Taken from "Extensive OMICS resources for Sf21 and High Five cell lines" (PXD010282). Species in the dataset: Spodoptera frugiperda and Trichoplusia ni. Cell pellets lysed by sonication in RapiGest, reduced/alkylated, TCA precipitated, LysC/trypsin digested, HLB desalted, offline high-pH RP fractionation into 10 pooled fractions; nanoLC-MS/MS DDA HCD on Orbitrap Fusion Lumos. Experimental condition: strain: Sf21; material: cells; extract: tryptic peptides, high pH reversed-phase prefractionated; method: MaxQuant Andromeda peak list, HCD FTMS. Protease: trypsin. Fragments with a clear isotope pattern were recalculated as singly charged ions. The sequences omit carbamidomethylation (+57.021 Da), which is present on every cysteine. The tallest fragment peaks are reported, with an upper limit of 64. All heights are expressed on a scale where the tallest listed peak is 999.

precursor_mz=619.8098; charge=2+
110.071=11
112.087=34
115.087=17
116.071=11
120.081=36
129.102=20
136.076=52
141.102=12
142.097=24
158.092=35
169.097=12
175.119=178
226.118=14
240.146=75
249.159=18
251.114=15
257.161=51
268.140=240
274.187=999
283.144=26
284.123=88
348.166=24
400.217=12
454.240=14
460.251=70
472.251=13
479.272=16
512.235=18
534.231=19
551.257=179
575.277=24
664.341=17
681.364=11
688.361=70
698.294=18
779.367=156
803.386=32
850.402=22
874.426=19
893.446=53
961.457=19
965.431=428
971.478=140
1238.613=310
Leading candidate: (pyro)-QRPADIDADVR, 99%
Molecular formula: C51H83N17O19
Calculated monoisotopic mass: 1237.6051 Da
Precursor error: -0.1 ppm
Cleavages seen: 9 of 10
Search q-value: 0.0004
Measured neutral mass: 1237.605 Da
Order not shown by the fragments: Q1-R2
Matched peaks: imm R-NH3 = 112.087 | int. PA-CO = 141.102 | y1-NH3 = 158.092 | int. PA = 169.097 | y1 = 175.119 | a2 = 240.146 | b2-NH3 = 251.114 | y2-NH3 = 257.161 | b2 = 268.140 | y2 = 274.187 | int. PAD = 284.123 | b3-NH3 = 348.166 | y4 = 460.251 | int. PADID = 512.235 | b5-NH3 = 534.231 | b5 = 551.257 | y5 = 575.277 | b6 = 664.341 | y6 = 688.361 | b7 = 779.367 | y7 = 803.386 | b8 = 850.402 | y8 = 874.426 | b9 = 965.431 | y9 = 971.478 | prec = 1238.613